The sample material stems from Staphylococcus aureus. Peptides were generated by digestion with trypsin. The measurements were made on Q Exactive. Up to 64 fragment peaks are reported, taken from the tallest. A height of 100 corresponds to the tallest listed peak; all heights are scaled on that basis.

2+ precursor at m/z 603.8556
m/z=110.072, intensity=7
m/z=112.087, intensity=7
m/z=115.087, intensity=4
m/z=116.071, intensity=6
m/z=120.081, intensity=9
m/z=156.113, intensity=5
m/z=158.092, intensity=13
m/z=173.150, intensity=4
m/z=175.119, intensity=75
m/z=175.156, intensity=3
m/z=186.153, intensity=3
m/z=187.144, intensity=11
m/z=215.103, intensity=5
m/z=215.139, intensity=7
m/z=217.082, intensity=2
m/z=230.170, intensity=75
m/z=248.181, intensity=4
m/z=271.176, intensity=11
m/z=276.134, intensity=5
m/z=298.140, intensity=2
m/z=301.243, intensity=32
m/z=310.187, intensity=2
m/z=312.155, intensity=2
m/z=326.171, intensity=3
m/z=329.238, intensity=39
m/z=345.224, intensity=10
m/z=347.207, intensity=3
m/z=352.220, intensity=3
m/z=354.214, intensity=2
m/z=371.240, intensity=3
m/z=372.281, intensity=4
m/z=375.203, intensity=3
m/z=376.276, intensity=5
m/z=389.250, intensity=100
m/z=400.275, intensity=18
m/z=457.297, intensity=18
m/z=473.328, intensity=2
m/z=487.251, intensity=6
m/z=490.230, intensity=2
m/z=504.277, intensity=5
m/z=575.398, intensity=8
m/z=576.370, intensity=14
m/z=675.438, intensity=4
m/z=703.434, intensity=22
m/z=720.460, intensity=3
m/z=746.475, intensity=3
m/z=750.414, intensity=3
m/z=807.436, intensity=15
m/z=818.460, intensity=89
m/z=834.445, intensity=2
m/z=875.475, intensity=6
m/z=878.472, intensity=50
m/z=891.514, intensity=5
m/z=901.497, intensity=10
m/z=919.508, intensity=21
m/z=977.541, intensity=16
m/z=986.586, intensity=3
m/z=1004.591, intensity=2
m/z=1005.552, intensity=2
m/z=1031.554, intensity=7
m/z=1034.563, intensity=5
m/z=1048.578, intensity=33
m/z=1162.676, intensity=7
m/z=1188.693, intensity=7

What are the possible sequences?
[TMT6plex]-VAGFVDTLR, probability 0.99

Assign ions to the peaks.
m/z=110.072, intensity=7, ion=?
m/z=112.087, intensity=7, ion=immonium R-NH3
m/z=115.087, intensity=4, ion=?
m/z=116.071, intensity=6, ion=?
m/z=120.081, intensity=9, ion=immonium F
m/z=156.113, intensity=5, ion=?
m/z=158.092, intensity=13, ion=y1-NH3
m/z=173.150, intensity=4, ion=?
m/z=175.119, intensity=75, ion=y1
m/z=175.156, intensity=3, ion=?
m/z=186.153, intensity=3, ion=?
m/z=187.144, intensity=11, ion=int(TL-CO)
m/z=215.103, intensity=5, ion=int(VD)
m/z=215.139, intensity=7, ion=int(TL)
m/z=217.082, intensity=2, ion=int(DT)
m/z=230.170, intensity=75, ion=intact tag
m/z=248.181, intensity=4, ion=?
m/z=271.176, intensity=11, ion=y2-NH3
m/z=276.134, intensity=5, ion=int(AGF)
m/z=298.140, intensity=2, ion=?
m/z=301.243, intensity=32, ion=a1
m/z=310.187, intensity=2, ion=?
m/z=312.155, intensity=2, ion=?
m/z=326.171, intensity=3, ion=?
m/z=329.238, intensity=39, ion=b1
m/z=345.224, intensity=10, ion=?
m/z=347.207, intensity=3, ion=?
m/z=352.220, intensity=3, ion=?
m/z=354.214, intensity=2, ion=?
m/z=371.240, intensity=3, ion=y3-H2O
m/z=372.281, intensity=4, ion=a2
m/z=375.203, intensity=3, ion=int(AGFV)
m/z=376.276, intensity=5, ion=?
m/z=389.250, intensity=100, ion=y3
m/z=400.275, intensity=18, ion=b2
m/z=457.297, intensity=18, ion=b3
m/z=473.328, intensity=2, ion=?
m/z=487.251, intensity=6, ion=y4-NH3
m/z=490.230, intensity=2, ion=?
m/z=504.277, intensity=5, ion=y4
m/z=575.398, intensity=8, ion=?
m/z=576.370, intensity=14, ion=?
m/z=675.438, intensity=4, ion=a5
m/z=703.434, intensity=22, ion=b5
m/z=720.460, intensity=3, ion=?
m/z=746.475, intensity=3, ion=?
m/z=750.414, intensity=3, ion=y6
m/z=807.436, intensity=15, ion=y7
m/z=818.460, intensity=89, ion=b6
m/z=834.445, intensity=2, ion=?
m/z=875.475, intensity=6, ion=?
m/z=878.472, intensity=50, ion=y8
m/z=891.514, intensity=5, ion=a7
m/z=901.497, intensity=10, ion=b7-H2O
m/z=919.508, intensity=21, ion=b7
m/z=977.541, intensity=16, ion=?
m/z=986.586, intensity=3, ion=?
m/z=1004.591, intensity=2, ion=?
m/z=1005.552, intensity=2, ion=?
m/z=1031.554, intensity=7, ion=?
m/z=1034.563, intensity=5, ion=?
m/z=1048.578, intensity=33, ion=?
m/z=1162.676, intensity=7, ion=?
m/z=1188.693, intensity=7, ion=?

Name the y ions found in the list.
y1, y3, y4, y6, y7 and y8.

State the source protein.
Ribose operon repressor, putative (degA, A0A2X2K389), residues 196 to 204; number of other genes with the same peptide: 10.